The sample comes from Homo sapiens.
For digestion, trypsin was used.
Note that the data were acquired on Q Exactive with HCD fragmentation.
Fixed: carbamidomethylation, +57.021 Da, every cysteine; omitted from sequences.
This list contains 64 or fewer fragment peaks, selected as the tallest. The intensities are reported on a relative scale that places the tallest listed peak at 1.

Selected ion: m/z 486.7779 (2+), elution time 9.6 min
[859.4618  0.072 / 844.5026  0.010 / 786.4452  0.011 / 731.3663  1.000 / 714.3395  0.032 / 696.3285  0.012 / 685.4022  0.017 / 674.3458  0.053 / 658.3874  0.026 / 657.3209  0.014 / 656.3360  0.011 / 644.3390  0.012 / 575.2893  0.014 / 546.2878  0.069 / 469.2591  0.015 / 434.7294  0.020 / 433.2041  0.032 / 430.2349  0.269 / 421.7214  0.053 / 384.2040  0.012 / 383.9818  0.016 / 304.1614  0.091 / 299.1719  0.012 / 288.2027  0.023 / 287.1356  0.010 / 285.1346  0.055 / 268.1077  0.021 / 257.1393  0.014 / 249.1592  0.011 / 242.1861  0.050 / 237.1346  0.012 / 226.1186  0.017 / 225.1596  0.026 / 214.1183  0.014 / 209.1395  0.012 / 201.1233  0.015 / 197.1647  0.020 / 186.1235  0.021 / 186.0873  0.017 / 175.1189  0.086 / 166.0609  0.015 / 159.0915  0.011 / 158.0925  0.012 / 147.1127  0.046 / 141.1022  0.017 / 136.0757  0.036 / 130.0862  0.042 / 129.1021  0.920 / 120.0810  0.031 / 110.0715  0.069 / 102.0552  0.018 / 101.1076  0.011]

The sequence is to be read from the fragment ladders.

Precursor m/z = 486.7779, charge = 2+, neutral mass = 971.541 Da.

y series read C-terminus first; origin at water plus a proton (19.018):
y1 175.1189: +156.1011 = R
y2 304.1614: +129.0425 = E
y3 433.2041: +129.0427 = E
y4 546.2878: +113.0837 = L/I
y5 674.3458: +128.0580 = Q
y6 731.3663: +57.0205 = G
y7 859.4618: +128.0955 = K
Going from the last y ion to the whole peptide (MH+): 113.09 = L/I

matched_peptide = LKGQLEER; calculated_mass = 971.540 Da. The mass differences alone cannot distinguish L from I.

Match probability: 99%
Labelled peaks: 731.37 (y(6)), 430.23 (y(7)²⁺), 304.16 (y(2)), 175.12 (y(1)), 859.46 (y(7)), 546.29 (y(4)), 674.35 (y(5)), 421.72 (y(7)-NH3²⁺), 242.19 (b(2)), 433.20 (y(3)), 714.34 (y(6)-NH3), 225.16 (b(2)-NH3), 186.12 (int. KG), 102.06 (Imm-E), 186.09 (int. GQ), 657.32 (y(5)-NH3), 158.09 (y(1)-NH3), 299.17 (int. GQL), 101.11 (Imm-K), 656.34 (y(5)-H2O), 287.14 (y(2)-NH3)